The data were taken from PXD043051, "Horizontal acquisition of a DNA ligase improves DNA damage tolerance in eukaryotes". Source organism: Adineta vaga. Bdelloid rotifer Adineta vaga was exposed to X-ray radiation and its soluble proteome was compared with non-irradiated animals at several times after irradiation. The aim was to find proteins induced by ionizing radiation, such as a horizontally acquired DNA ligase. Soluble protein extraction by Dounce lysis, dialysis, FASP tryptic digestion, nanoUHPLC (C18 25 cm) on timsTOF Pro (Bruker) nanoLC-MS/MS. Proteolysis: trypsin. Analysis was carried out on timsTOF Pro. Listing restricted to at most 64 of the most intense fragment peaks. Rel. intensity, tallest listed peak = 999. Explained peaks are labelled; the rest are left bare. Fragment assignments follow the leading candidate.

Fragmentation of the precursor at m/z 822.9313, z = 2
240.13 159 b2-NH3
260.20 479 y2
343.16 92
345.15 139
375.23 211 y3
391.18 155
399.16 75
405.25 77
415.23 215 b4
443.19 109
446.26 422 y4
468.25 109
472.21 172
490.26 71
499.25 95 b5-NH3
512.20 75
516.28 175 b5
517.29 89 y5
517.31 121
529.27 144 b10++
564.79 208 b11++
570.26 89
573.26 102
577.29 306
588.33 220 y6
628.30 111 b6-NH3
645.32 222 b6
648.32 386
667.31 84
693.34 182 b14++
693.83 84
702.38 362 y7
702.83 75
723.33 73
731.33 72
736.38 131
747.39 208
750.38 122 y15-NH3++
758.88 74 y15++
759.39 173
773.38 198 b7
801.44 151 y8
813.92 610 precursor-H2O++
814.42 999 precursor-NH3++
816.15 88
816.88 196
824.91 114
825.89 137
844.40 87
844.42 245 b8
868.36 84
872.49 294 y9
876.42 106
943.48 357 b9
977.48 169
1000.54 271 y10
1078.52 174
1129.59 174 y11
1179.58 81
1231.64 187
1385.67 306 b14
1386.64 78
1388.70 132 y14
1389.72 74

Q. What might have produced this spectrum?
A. KQSATEQAVNAAADLK (high)